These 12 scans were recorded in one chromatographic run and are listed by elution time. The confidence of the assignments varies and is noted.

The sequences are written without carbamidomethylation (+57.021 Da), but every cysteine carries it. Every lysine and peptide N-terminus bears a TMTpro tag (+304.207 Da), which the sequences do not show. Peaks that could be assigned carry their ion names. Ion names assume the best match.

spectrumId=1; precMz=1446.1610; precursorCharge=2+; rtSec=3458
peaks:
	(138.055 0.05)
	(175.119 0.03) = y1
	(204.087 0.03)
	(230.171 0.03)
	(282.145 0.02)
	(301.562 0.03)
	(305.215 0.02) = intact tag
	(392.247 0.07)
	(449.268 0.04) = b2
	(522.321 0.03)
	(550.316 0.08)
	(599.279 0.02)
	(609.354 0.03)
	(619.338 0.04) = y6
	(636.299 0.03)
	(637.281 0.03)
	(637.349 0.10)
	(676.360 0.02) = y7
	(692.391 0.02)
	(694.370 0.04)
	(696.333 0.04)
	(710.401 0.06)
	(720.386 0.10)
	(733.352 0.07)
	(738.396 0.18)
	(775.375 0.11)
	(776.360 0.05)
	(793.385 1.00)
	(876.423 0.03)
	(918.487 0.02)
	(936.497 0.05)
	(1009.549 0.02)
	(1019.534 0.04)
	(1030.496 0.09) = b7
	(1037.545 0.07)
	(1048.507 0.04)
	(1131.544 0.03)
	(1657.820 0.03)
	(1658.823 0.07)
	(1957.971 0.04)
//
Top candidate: GSGFT[+79.9663]VPGGTEELPEEEGGGGSSGRR via the M+1 peak - 35%; else GSGFTVPGGT[+79.9663]EELPEEEGGGGSSGRR via the M+1 peak - 10%; else GSGFTVPGGTEELPEEEGGGGSS[+79.9663]GRR via the M+1 peak - 5%; else GSGFTVPGGTEELPEEEGGGGS[+79.9663]SGRR via the M+1 peak - 5%
The peaks do not settle the modification site.

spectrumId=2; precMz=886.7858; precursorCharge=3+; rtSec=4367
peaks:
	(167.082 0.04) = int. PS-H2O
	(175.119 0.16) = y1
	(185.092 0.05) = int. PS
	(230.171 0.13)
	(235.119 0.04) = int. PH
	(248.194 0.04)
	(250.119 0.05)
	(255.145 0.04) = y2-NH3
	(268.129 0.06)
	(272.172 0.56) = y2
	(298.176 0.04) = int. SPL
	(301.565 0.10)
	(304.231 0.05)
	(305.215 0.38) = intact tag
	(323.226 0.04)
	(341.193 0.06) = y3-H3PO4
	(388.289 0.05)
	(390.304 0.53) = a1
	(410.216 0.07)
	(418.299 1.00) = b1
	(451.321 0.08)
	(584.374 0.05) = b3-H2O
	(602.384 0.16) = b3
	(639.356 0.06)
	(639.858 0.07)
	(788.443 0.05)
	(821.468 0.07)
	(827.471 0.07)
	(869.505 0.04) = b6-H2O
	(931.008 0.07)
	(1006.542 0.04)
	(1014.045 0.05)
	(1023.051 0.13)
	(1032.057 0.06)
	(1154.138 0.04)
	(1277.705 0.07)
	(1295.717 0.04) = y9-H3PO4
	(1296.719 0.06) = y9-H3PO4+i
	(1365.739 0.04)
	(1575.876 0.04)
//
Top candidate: LPSPTSPLS[+79.9663]PHSNKSS[+79.9663]PR via the M+1 peak - 30%; else LPSPTS[+79.9663]PLSPHSNKSS[+79.9663]PR via the M+1 peak - 30%; else LPSPT[+79.9663]SPLSPHSNKSS[+79.9663]PR via the M+1 peak - 20%
The peaks do not settle the modification site.

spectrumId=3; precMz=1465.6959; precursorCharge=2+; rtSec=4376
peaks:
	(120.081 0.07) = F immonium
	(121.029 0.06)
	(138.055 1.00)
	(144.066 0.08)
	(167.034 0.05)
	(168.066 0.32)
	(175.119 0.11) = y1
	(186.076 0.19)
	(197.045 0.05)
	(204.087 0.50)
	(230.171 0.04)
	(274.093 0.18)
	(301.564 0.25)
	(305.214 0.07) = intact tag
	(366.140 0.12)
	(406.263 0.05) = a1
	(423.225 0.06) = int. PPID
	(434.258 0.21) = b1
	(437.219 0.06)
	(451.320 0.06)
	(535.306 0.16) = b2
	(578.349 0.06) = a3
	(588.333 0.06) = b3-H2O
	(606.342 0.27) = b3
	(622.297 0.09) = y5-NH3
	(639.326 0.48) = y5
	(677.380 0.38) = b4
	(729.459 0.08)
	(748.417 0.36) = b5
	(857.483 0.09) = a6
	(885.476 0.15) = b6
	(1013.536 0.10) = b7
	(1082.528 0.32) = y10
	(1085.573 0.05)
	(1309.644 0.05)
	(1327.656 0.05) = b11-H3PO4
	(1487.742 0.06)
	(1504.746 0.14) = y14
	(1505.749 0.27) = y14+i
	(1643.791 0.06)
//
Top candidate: ETAAAHQASSS[+79.9663]PPIDAATAEPYGFR via the M+1 peak - 65%; else ETAAAHQAS[+79.9663]SSPPIDAATAEPYGFR via the M+1 peak - 15%; else ETAAAHQASS[+79.9663]SPPIDAATAEPYGFR via the M+1 peak - 10%
The peaks do not settle the modification site.

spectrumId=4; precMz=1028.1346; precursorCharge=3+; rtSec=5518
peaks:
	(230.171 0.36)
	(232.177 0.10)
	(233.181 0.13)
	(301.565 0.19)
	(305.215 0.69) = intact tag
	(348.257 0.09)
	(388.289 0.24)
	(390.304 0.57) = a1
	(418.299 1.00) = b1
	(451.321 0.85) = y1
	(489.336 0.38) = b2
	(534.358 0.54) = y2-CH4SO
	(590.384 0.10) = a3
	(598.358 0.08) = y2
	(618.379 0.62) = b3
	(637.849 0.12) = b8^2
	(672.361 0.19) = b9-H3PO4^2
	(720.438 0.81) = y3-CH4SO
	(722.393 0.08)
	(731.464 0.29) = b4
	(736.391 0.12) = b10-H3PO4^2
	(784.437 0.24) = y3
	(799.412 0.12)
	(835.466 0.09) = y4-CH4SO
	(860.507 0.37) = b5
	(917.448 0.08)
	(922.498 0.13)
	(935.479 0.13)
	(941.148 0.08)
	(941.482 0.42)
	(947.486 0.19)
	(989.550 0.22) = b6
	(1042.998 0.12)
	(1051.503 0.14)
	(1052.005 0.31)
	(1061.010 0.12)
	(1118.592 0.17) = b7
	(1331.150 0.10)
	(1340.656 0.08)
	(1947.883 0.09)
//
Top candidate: IAELEEERS[+79.9663]QGSTSNS[+79.9663]DWM[+15.9949]K via the M+1 peak - 40%; else IAELEEERS[+79.9663]QGSTS[+79.9663]NSDWM[+15.9949]K via the M+1 peak - 25%; else IAELEEERS[+79.9663]QGST[+79.9663]SNSDWM[+15.9949]K via the M+1 peak - 15%; else IAELEEERS[+79.9663]QGS[+79.9663]TSNSDWM[+15.9949]K via the M+1 peak - 15%
The peaks do not settle the modification site.

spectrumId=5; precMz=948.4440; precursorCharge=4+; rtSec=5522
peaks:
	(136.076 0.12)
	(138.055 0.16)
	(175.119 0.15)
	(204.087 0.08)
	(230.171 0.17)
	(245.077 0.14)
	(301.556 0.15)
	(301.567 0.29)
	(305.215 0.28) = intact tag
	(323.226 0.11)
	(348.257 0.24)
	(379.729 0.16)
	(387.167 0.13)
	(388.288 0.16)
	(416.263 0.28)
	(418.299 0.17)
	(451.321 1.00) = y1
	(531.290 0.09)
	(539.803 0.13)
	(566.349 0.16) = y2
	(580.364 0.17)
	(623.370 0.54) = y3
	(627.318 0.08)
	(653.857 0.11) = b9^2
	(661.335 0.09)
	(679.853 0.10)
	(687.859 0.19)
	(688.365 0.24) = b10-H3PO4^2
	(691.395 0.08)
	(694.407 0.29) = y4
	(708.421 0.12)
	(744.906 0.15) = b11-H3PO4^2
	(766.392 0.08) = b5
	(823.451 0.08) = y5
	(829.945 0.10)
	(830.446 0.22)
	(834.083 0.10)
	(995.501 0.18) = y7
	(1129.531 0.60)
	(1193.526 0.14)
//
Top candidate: SSASELRRDS[+79.9663]LTS[+79.9663]PEDELGAEVGDEAGDK via the M+2 peak - 75%; else SSASELRRDS[+79.9663]LT[+79.9663]SPEDELGAEVGDEAGDK via the M+2 peak - 10%
The peaks do not settle the modification site.

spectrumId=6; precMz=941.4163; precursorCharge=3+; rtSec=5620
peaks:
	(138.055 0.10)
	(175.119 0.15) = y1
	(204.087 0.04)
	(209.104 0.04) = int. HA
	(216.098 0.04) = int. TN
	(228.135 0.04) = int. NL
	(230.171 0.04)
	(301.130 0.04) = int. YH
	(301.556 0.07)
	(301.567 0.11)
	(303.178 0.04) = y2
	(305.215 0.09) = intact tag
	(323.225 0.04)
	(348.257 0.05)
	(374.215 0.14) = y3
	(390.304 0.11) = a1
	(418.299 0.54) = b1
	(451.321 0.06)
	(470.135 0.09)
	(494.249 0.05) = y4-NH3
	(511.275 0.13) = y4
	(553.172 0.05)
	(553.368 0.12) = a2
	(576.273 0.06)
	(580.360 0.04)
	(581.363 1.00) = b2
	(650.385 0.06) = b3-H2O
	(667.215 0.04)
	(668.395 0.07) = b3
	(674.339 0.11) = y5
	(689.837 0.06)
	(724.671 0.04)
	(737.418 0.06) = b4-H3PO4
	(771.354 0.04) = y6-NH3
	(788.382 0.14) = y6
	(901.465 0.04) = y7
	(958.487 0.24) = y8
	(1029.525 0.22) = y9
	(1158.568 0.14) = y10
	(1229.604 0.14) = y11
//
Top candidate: LYSS[+79.9663]M[+15.9949]S[+79.9663]DTNLAEAGLNYHAQR via the M+1 peak - 45%; else LYSS[+79.9663]M[+15.9949]SDT[+79.9663]NLAEAGLNYHAQR via the M+1 peak - 30%; else LYSSM[+15.9949]S[+79.9663]DT[+79.9663]NLAEAGLNYHAQR via the M+1 peak - 15%
The peaks do not settle the modification site.

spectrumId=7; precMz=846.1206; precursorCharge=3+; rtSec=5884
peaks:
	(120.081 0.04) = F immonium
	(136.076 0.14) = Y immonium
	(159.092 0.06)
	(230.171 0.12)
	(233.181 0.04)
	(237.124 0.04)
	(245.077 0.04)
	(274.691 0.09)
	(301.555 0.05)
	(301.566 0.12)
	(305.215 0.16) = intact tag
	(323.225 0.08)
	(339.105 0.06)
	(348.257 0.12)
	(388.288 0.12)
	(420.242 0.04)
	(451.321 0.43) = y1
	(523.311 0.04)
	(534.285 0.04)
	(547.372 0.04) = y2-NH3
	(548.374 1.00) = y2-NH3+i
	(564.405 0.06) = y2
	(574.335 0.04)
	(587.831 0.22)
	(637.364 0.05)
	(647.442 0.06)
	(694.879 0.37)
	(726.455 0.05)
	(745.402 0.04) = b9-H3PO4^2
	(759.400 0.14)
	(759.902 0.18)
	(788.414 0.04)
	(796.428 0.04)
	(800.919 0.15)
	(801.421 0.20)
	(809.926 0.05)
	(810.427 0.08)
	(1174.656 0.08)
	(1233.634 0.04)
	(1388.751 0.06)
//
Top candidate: RQHVRFS[+79.9663]EYVNNGLK via the M+1 peak - 35%

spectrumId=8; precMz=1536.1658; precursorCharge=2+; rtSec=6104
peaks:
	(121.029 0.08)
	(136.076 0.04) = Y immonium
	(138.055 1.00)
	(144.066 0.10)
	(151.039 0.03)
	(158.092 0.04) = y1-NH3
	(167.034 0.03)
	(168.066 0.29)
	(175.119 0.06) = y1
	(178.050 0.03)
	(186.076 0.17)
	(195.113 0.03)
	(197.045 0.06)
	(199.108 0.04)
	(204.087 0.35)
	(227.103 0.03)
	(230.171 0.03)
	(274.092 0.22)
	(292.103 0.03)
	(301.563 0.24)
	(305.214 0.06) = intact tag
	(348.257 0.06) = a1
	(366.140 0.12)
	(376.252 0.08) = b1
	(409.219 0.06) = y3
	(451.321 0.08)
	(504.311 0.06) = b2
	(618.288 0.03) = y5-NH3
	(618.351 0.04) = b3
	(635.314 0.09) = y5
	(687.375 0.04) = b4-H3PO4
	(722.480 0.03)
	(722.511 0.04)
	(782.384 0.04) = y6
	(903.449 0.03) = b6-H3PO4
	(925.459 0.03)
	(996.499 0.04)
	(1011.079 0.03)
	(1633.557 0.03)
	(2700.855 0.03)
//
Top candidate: AQNS[+79.9663]TDSAAEEEEEAEAAAFPEAYR via the M+1 peak - 75%; else AQNST[+79.9663]DSAAEEEEEAEAAAFPEAYR via the M+1 peak - 10%
The peaks do not settle the modification site.

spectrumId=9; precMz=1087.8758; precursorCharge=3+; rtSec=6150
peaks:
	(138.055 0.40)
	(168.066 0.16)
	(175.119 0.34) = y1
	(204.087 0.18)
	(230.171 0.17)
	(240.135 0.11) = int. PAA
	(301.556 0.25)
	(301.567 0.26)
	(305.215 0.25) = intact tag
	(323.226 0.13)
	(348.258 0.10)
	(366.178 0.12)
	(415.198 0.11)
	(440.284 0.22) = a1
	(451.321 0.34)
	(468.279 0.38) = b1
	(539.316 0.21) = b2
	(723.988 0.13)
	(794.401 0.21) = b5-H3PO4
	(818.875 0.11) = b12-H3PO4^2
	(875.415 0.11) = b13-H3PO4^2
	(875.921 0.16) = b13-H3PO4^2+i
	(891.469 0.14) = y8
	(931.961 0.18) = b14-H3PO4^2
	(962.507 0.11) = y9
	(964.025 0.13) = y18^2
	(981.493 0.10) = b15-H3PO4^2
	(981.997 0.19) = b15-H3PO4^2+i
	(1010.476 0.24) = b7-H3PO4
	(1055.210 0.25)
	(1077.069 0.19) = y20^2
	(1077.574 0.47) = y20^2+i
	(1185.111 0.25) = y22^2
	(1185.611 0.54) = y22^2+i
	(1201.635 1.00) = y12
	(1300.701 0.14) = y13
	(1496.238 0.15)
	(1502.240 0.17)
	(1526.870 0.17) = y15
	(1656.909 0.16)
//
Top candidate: YAAS[+79.9663]DSEPERDELLVPAAAGPYATVQR via the M+1 peak - 85%

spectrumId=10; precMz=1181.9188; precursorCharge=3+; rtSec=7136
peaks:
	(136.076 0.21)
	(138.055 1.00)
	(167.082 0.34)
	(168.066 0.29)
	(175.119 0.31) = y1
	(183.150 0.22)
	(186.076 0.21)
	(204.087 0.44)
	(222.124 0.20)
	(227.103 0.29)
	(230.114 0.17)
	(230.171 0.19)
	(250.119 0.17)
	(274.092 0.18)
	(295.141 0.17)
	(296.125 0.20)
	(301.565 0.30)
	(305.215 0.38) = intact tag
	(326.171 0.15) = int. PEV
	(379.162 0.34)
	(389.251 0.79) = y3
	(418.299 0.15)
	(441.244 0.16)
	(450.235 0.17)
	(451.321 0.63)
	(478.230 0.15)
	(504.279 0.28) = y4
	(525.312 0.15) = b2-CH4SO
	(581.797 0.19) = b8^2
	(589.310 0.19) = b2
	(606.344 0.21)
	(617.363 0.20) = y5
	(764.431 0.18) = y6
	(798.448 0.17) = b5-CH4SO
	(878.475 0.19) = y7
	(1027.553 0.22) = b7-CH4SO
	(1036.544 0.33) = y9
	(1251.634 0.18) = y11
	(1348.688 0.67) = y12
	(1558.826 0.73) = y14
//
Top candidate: M[+15.9949]HSSVTQATQTS[+79.9663]PEVPLPSQSANFLDITR via the M+1 peak - 55%; else M[+15.9949]HSSVTQATQT[+79.9663]SPEVPLPSQSANFLDITR via the M+1 peak - 15%; else M[+15.9949]HSSVTQAT[+79.9663]QTSPEVPLPSQSANFLDITR via the M+1 peak - 10%
The peaks do not settle the modification site.

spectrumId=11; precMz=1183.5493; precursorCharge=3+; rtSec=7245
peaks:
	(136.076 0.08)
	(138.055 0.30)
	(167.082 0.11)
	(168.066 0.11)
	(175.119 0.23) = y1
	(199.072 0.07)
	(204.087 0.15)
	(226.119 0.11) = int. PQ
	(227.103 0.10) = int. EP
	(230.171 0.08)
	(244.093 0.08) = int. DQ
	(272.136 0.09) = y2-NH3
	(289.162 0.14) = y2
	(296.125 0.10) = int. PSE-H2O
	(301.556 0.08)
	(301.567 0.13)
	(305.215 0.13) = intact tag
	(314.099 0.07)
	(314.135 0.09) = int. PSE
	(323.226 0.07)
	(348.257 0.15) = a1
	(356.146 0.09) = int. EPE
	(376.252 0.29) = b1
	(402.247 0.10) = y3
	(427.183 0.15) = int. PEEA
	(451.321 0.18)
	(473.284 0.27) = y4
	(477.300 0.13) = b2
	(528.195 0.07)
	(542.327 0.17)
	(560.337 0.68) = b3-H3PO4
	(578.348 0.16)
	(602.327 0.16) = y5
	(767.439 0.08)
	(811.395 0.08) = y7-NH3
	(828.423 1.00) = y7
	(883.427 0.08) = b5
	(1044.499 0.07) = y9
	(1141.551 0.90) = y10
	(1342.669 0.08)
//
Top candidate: ATT[+79.9663]PQLTDVSEDLDQQS[+79.9663]LPSEPEEALNR via the M+1 peak - 30%; else ATT[+79.9663]PQLT[+79.9663]DVSEDLDQQSLPSEPEEALNR via the M+1 peak - 25%; else ATT[+79.9663]PQLTDVS[+79.9663]EDLDQQSLPSEPEEALNR via the M+1 peak - 20%; else ATTPQLT[+79.9663]DVSEDLDQQS[+79.9663]LPSEPEEALNR via the M+1 peak - 5%
The peaks do not settle the modification site.

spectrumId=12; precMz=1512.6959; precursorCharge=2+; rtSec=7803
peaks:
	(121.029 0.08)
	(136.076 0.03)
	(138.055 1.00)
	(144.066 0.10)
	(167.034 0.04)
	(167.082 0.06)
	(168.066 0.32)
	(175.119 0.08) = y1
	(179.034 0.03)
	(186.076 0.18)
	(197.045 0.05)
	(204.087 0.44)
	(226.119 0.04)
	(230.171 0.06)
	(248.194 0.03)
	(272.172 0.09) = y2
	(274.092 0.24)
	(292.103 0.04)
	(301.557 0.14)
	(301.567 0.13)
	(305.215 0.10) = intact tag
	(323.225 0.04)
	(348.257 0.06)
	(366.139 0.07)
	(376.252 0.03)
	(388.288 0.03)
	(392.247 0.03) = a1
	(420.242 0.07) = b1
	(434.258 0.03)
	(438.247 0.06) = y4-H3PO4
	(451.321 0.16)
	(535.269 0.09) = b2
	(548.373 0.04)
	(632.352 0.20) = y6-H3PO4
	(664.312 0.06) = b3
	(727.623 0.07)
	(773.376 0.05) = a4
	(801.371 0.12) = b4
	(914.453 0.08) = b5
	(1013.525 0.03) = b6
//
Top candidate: DDEHIVLEPGDLFPPFS[+79.9663]PPPS[+79.9663]PR via the M+2 peak - 90%

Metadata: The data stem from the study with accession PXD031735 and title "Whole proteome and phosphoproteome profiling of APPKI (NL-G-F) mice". Derived from Mus musculus. Recorded for this sample: material: brain. Digestion was done with trypsin. Mass spectrometer: Q Exactive HF. Fragmentation method: HCD.